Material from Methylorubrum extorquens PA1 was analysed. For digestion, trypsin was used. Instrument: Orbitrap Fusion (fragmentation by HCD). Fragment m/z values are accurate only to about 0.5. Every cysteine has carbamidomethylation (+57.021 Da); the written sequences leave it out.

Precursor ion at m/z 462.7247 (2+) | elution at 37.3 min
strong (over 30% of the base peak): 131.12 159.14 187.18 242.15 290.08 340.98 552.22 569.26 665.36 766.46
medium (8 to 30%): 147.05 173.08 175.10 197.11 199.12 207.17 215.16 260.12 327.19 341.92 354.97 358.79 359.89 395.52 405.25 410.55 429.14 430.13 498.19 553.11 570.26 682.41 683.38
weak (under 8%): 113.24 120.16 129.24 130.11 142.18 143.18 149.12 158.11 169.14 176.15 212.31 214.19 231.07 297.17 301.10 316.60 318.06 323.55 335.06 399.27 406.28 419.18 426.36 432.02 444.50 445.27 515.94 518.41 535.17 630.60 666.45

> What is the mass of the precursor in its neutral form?
923.435 Da [(m/z − 1.00728) × 2].

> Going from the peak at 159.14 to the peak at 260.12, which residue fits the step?
They sit 100.98 apart, and that matches threonine (T) (residue mass 101.05).

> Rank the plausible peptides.
SATLFDDR, very strong, 99%

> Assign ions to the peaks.
120.16 F immonium | 131.12 a2 | 158.11 y1-NH3 | 159.14 b2 | 175.10 y1 | 242.15 b3-H2O | 260.12 b3 | 290.08 y2 | 405.25 y3 | 406.28 y3 13C | 419.18 y7 2+ | 535.17 y4-NH3 | 552.22 y4 | 553.11 y4 13C | 665.36 y5 | 666.45 y5 13C | 766.46 y6

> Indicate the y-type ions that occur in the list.
y1, y2, y3, y4, y5, y6 and y7.

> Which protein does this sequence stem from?
Probable septum site-determining protein MinC (minC, A0AAX3WMT2), residues 43 to 50.